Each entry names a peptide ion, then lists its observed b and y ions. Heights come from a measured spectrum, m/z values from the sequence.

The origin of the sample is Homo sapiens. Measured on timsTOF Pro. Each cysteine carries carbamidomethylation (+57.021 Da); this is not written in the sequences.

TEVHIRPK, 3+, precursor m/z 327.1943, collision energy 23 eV
m=325.708 h=39 "y(5)(2+)"
m=400.267 h=44 "y(3)"
m=417.235 h=32 "b(7)(2+)"
m=513.351 h=100 "y(4)"
m=650.410 h=39 "y(5)"
m=749.478 h=40 "y(6)"

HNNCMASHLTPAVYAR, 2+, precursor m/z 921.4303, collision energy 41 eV
m=246.156 h=22 "y(2)"
m=252.109 h=75 "b(2)"
m=366.152 h=18 "b(3)"
m=409.219 h=62 "y(3)"
m=526.183 h=50 "b(4)"
m=657.223 h=39 "b(5)"
m=676.378 h=100 "y(6)"
m=728.260 h=24 "b(6)"
m=777.425 h=36 "y(7)"
m=815.292 h=28 "b(7)"
m=890.509 h=21 "y(8)"
m=952.351 h=31 "b(8)"
m=1065.435 h=28 "b(9)"
m=1114.600 h=35 "y(10)"

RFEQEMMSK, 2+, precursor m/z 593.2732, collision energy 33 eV
m=234.145 h=39 "y(2)"
m=304.177 h=19 "b(2)"
m=365.185 h=26 "y(3)"
m=433.219 h=47 "b(3)"
m=496.226 h=26 "y(4)"
m=561.278 h=39 "b(4)"
m=625.268 h=11 "y(5)"
m=690.321 h=100 "b(5)"
m=753.327 h=6 "y(6)"
m=821.361 h=88 "b(6)"
m=882.370 h=11 "y(7)"
m=952.402 h=22 "b(7)"
m=1039.434 h=3 "b(8)"

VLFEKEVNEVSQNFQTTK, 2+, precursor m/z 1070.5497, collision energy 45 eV
m=213.160 h=100 "b(2)"
m=349.208 h=30 "y(3)"
m=360.228 h=28 "b(3)"
m=477.267 h=43 "y(4)"
m=489.271 h=40 "b(4)"
m=617.366 h=98 "b(5)"
m=624.335 h=32 "y(5)"
m=738.378 h=65 "y(6)"
m=746.408 h=77 "b(6)"
m=845.477 h=43 "b(7)"
m=866.437 h=74 "y(7)"
m=953.469 h=57 "y(8)"
m=1052.537 h=41 "y(9)"
m=1088.562 h=47 "b(9)"
m=1187.631 h=27 "b(10)"
m=1394.691 h=11 "y(12)"

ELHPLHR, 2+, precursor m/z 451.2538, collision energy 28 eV
m=380.193 h=15 "b(3)"
m=425.262 h=15 "y(3)"
m=522.315 h=100 "y(4)"
m=590.330 h=27 "b(5)"
m=659.374 h=26 "y(5)"
m=772.458 h=41 "y(6)"

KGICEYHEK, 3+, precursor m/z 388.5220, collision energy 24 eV
m=276.155 h=72 "y(2)"
m=299.208 h=98 "b(3)"
m=413.214 h=72 "y(3)"
m=433.179 h=98 "y(6)(2+)"
m=444.705 h=75 "b(7)(2+)"
m=459.238 h=52 "b(4)"
m=509.227 h=48 "b(8)(2+)"
m=518.232 h=100 "y(8)(2+)"
m=576.278 h=92 "y(4)"
m=588.281 h=72 "b(5)"
m=705.320 h=65 "y(5)"
m=751.344 h=52 "b(6)"
m=865.351 h=83 "y(6)"

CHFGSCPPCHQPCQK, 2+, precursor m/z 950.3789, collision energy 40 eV
m=298.097 h=12 "b(2)"
m=445.165 h=73 "b(3)"
m=532.255 h=46 "y(4)"
m=660.313 h=25 "y(5)"
m=749.249 h=100 "b(6)"
m=797.372 h=24 "y(6)"
m=1054.456 h=63 "y(8)"
m=1151.508 h=51 "y(9)"
m=1368.503 h=14 "b(11)"
m=1602.661 h=23 "y(13)"